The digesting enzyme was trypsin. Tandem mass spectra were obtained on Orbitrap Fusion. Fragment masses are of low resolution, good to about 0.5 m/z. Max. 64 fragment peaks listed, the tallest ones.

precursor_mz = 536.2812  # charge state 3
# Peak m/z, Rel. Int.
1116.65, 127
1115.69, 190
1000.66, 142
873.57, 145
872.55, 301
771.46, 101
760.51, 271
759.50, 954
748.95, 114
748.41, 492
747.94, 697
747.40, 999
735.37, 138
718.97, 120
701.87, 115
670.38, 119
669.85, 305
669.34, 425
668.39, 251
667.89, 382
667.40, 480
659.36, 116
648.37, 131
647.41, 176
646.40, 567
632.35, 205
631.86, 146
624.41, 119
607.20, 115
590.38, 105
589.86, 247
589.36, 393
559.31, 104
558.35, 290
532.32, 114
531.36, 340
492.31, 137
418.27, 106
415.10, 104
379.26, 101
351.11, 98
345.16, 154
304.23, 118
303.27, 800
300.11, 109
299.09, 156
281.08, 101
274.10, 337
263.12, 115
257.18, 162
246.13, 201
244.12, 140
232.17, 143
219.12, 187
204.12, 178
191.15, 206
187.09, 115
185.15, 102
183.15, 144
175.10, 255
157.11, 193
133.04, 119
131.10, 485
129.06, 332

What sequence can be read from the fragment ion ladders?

Charge 3+ and m/z 536.2812 put the neutral mass of the precursor at 1605.822 Da.

Stepping through the y ions from the C-terminus, beginning from water plus a proton (19.018):
y1 175.10: +156.08 = R
y2 303.27: +128.17 = K/Q
y3 418.27: +115.00 = D
y4 531.36: +113.09 = L/I
y5 646.40: +115.04 = D
y6 759.50: +113.10 = L/I
y7 872.55: +113.05 = L/I
y8 1000.66: +128.11 = K/Q
y9 1115.69: +115.03 = D
How far from the last y ion to MH+? 491.14 = a gap that this step does not resolve

b series | from N-terminus | start H+ (1.007):
b2 274.10: +273.09 = possibly C(+57.02) + L/I, or S + W (order not shown)
b3 345.16: +71.06 = A
b4 492.31: +147.15 = F
b5 607.20: +114.89 = D
b6 735.37: +128.17 = K/Q

Reading, N- to C-terminus: [273.09]AFD(K/Q)LLDLD(K/Q)R (unresolved stretches are given as masses). Mass does not tell L from I, so L stands for either.

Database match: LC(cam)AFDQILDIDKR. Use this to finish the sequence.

LC(cam) accounts for the 273.09 gap (calc. 273.115).
Its calculated mass is 1605.818 Da, and the precursor gives 1605.822.

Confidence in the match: high
Peak labels:
mz,ion
175.10,y(1)
303.27,y(2)
418.27,y(3)
531.36,y(4)
646.40,y(5)
759.50,y(6)
872.55,y(7)
1000.66,y(8)
1115.69,y(9)
558.35,y(9)(2+)
631.86,y(10)(2+)
667.40,y(11)(2+)
747.40,y(12)(2+)
274.10,b(2)
345.16,b(3)
492.31,b(4)
607.20,b(5)
735.37,b(6)
157.11,y(1)-H2O
589.36,b(5)-H2O
246.13,a(2)
532.32,y(4) M+1
647.41,y(5) M+1
760.51,y(6) M+1
873.57,y(7) M+1
1116.65,y(9) M+1